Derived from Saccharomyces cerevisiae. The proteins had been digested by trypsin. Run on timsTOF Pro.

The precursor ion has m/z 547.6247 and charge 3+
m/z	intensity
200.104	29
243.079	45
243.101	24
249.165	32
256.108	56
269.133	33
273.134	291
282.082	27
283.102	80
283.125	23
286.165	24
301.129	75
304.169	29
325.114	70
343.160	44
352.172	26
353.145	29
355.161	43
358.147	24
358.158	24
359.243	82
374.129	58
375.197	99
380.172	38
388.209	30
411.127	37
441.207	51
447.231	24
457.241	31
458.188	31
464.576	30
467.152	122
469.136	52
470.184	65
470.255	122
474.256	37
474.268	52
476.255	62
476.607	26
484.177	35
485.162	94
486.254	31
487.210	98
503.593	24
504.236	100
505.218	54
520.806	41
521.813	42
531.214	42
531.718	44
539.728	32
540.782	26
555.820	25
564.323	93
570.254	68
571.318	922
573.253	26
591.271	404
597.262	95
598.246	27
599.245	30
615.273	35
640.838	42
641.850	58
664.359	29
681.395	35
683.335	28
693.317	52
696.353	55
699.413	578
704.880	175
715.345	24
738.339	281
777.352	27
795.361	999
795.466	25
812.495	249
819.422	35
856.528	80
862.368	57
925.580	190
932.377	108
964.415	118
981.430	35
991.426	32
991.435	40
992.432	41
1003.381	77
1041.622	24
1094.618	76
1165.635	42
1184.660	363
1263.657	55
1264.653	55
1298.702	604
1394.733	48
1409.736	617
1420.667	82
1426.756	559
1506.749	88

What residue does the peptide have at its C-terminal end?
R, that is, arginine.

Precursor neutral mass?
M = (m/z − 1.00728) × 3 = 1639.852 Da.

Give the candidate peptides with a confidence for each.
DVQNGSDLIKPDAIR, confident

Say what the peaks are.
m/z 359.243: y_3
m/z 474.268: y_4
m/z 571.318: y_5
m/z 286.165: y_5^2
m/z 699.413: y_6
m/z 812.495: y_7
m/z 925.580: y_8
m/z 520.806: y_9^2
m/z 564.323: y_10^2
m/z 1184.660: y_11
m/z 1298.702: y_12
m/z 1426.756: y_13
m/z 476.255: y_13^3
m/z 343.160: b_3
m/z 457.241: y_4-NH3
m/z 795.466: y_7-NH3
m/z 1409.736: y_13-NH3
m/z 704.880: y_13-H2O^2
m/z 374.129: int NGSD